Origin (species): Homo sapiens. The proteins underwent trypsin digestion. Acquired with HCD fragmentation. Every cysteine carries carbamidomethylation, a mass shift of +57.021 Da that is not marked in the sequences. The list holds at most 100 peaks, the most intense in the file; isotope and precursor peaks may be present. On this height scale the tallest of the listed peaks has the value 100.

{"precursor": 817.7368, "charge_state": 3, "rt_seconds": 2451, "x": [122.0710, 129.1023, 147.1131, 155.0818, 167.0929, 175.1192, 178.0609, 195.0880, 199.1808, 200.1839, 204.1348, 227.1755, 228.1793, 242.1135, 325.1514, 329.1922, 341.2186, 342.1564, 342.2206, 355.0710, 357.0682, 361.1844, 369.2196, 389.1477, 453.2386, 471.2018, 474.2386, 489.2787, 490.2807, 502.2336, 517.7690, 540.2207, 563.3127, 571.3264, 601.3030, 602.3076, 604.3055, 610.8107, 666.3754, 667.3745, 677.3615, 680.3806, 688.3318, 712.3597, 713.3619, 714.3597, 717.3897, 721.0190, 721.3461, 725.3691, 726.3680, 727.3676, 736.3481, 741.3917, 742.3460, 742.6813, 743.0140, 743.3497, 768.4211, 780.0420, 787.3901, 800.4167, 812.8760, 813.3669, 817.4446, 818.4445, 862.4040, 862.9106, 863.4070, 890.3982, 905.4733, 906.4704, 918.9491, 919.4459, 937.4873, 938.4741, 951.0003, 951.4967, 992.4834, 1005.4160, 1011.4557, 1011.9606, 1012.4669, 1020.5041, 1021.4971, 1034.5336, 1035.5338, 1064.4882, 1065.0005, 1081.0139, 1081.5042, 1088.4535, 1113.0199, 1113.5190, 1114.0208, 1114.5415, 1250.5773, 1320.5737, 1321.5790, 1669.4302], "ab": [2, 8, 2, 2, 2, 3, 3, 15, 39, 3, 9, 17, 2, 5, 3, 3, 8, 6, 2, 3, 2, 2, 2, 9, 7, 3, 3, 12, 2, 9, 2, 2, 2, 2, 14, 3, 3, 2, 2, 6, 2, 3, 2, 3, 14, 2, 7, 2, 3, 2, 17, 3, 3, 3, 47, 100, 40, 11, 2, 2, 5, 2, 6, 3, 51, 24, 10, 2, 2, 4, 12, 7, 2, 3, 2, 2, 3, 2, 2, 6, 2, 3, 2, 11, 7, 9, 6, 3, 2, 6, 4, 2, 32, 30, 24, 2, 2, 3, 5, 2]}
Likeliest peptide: ILPGSM(+15.99)IVSSDDTVDSTIDREGK (near certain)
Monoisotopic mass: 2450.1846 Da
Mass error: +1.6 ppm
Cleavages seen: 15 of 22
Protein: Lariat debranching enzyme (DBR1, Q9UK59)
Species: Homo sapiens
Precursor neutral mass: 2450.189 Da
Order taken from the database: G4-M6, S9-D12, T13-V14, S16-T17
Explained peaks: 147.1131 (y(1)), 204.1348 (y(2)), 167.0929 (y(3)^2), 489.2787 (y(4)), 604.3055 (y(5)), 717.3897 (y(6)), 905.4733 (y(8)), 453.2386 (y(8)^2), 1020.5041 (y(9)), 610.8107 (y(11)^2), 812.8760 (y(15)^2), 862.4040 (y(16)^2), 918.9491 (y(17)^2), 1064.4882 (y(20)^2), 1113.0199 (y(21)^2), 742.3460 (y(21)^3), 780.0420 (y(22)^3), 227.1755 (b(2)), 129.1023 (y(1)-H2O), 502.2336 (y(9)-NH3^2), 1081.0139 (y(21)-CH4SO^2), 199.1808 (a(2)), 242.1135 (int PGS), 389.1477 (int PGSM(+15.99)), 601.3030 (int PGSM(+15.99)IV), 200.1839 (a(2) 13C), 228.1793 (b(2) 13C), 490.2807 (y(4) 13C), 602.3076 (int PGSM(+15.99)IV 13C), 742.6813 (y(21)^3 13C), 743.0140 (y(21)^3 13C2), 743.3497 (y(21)^3 13C3), 862.9106 (y(16)^2 13C), 863.4070 (y(16)^2 13C2), 906.4704 (y(8) 13C), 919.4459 (y(17)^2 13C), 1113.5190 (y(21)^2 13C), 1114.0208 (y(21)^2 13C2)